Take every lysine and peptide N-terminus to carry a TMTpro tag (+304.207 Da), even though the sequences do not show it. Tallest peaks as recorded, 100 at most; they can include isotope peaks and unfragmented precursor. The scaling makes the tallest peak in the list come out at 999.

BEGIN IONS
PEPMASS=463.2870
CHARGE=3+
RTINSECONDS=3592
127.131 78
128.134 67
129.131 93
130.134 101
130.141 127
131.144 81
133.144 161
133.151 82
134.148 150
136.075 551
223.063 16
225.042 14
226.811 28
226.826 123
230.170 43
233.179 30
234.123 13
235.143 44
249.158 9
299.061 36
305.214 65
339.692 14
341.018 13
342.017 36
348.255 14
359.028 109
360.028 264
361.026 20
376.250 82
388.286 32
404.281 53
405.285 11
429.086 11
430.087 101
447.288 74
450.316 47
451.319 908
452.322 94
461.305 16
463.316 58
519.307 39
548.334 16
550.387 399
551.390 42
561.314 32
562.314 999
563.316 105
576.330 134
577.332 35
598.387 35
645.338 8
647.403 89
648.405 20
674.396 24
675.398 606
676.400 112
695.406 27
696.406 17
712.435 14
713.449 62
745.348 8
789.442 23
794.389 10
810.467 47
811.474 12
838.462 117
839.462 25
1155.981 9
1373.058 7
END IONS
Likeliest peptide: AADLYVK 98%
Modified residues: only the fixed ones
Chemical formula: C52[13C]14H108N10[15N]4O17
Intensity explained: 77%
Protein match: Thiamine pyrimidine synthase (nrtA, Q6MLI9)
Protein positions: 304-310
Protein's organism: Bdellovibrio bacteriovorus
Explained peaks: b3 562.31, y1 451.32, b4 675.40, imm(Y) 136.08, y2 550.39, tag reporter 133.14, tag reporter 134.15, tag reporter 130.14, b5 838.46, b4 iso1 676.40, b3 iso1 563.32, tag reporter 130.13, y1 iso1 452.32, tag reporter 129.13, a4 647.40, tag reporter 133.15, b1 376.25, tag reporter 131.14, tag reporter 127.13, b2 447.29, tag reporter 128.13, cleaved tag 305.21, y3 713.45, a5 810.47, y2 iso1 551.39, b5 iso1 839.46, a4 iso1 648.41, a1 348.26, a5 iso1 811.47

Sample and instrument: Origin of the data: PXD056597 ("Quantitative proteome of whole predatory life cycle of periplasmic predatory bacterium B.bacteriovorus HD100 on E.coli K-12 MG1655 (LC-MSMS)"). The sample was prepared from Bdellovibrio bacteriovorus HD100. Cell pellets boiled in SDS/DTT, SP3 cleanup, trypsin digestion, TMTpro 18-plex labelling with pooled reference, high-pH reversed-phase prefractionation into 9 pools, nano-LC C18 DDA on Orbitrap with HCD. Sample conditions: strain: HD100 and K-12 MG1655; material: cell pellet; genotype: wild type; medium: Ca/HEPES buffer. Protein digestion was performed with trypsin. Mass spectrometer used: Orbitrap Fusion Lumos.